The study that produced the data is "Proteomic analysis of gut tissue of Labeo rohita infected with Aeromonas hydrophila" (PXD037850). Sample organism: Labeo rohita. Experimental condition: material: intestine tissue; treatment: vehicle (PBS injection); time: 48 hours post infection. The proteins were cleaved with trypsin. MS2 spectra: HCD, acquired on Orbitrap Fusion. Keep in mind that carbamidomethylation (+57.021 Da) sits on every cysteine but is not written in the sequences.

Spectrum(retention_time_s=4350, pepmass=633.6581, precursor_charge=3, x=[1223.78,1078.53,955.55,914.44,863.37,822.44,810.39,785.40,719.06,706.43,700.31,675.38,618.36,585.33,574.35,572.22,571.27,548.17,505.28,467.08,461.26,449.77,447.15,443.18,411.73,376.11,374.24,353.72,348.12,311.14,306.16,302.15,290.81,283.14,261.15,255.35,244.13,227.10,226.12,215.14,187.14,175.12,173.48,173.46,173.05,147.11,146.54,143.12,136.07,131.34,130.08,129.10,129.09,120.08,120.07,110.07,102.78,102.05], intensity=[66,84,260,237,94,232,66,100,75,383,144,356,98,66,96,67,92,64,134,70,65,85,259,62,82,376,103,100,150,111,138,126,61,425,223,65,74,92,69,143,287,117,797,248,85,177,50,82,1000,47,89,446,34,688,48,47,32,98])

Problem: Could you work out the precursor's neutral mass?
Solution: The neutral mass is 1897.952 Da, from (m/z − 1.00728) × 3.

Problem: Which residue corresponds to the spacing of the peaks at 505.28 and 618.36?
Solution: The step is 113.08; leucine or isoleucine (L/I) has residue mass 113.08 and matches it.

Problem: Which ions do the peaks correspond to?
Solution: 147.11 -> y1 +K | 261.15 -> y2 +N | 374.24 -> y3 +L | 505.28 -> y4 +M | 618.36 -> y5 +L | 675.38 -> y6 +G | 822.44 -> y7 +F | 411.73 -> y7 2+ | 215.14 -> b2 +TI | 785.40 -> b7 | 914.44 -> b8 +E | 129.10 -> y1-H2O | 130.08 -> y1-NH3 | 244.13 -> y2-NH3 | 187.14 -> a2 | 227.10 -> PE internal | 283.14 -> YF-CO internal | 302.15 -> GLM internal | 311.14 -> YF internal | 572.22 -> PETDE internal | 102.05 -> imm E | 120.08 -> imm F | 136.07 -> imm Y

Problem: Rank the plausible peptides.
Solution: TIKPETDEYFGLMLNK
Confidence in the match: confident

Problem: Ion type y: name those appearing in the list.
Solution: y1, y2, y3, y4, y5, y6 and y7.